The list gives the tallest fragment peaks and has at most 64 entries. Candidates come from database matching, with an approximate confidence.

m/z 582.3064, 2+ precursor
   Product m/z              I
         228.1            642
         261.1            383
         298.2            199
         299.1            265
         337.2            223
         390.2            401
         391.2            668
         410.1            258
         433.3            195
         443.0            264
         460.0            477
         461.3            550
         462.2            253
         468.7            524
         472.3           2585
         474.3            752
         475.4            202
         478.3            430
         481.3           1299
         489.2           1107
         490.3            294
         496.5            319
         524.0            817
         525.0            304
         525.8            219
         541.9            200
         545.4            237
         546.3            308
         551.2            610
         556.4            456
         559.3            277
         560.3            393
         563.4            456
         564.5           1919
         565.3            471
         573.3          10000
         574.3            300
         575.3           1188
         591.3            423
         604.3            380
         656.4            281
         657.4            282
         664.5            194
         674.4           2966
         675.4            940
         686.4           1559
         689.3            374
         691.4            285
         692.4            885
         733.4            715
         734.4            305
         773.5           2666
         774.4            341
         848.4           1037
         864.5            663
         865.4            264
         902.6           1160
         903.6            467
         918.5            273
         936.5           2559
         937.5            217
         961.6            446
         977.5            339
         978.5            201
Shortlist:
1) LNYSLTPAER - secure, 99%
Mods: none; Molecular formula: C51H82N14O17; Precursor neutral mass: 1162.598 Da; Stretches of unproven order: P7-R10
Fragment annotation:
m/z 674.4: b6-H2O
m/z 773.5: y7
m/z 472.3: y4
m/z 936.5: y8
m/z 686.4: y6
m/z 692.4: b6
m/z 391.2: b3
m/z 228.1: b2
m/z 461.3: b4-NH3
m/z 468.7: y8++
m/z 556.4: y5-NH3
m/z 478.3: b4
m/z 591.3: b5
m/z 774.4: y7 iso1
m/z 918.5: y8-H2O
m/z 525.8: y9++
m/z 937.5: y8 iso1

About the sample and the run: Conditions of this sample: run type: fraction series; organism: Methanosaeta and Candidatus Velamenicoccus archaeovorus (enrichment culture); material: cells; medium: methanogenic medium with limonene as carbon source; fraction: gel slice 10. The digestion used trypsin. MS/MS on LTQ Orbitrap Velos, fragmentation by CID. Fragment m/z values are accurate only to about 0.5.